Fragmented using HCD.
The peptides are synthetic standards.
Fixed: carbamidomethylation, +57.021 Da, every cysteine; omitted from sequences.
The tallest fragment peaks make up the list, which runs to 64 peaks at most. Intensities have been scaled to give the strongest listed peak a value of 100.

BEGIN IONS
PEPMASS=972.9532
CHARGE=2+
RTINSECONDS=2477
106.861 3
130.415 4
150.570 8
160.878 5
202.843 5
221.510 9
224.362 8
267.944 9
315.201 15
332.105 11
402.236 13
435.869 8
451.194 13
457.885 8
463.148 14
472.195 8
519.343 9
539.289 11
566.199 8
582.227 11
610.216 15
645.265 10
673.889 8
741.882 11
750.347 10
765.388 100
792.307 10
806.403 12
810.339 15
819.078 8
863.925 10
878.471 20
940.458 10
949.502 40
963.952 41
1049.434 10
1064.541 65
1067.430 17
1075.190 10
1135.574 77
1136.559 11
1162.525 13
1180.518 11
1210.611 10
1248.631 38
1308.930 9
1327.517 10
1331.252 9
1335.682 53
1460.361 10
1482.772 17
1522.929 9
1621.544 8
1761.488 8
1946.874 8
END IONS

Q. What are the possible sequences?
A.
1. MSDEFSLADALPEHSPAK (secure)

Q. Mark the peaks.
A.
y7+	765.388
y11+	1135.574
y10+	1064.541
y13+	1335.682
p-H2O++	963.952
y9+	949.502
y8+	878.471
b10+	1067.430
y14+	1482.772
b7+	810.339
b5+	610.216
y3+	315.201
b4+	463.148
y4+	402.236
int(PEHS)	451.194
b11-H2O+	1162.525
y15++	806.403
b11+	1180.518
int(SDE)	332.105
y5+	539.289
y14++	741.882
y16++	863.925
b10-H2O+	1049.434

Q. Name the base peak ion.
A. The signal at m/z 765.388 corresponds to y7+, namely the last 7 residues (PEHSPAK), charge 1+.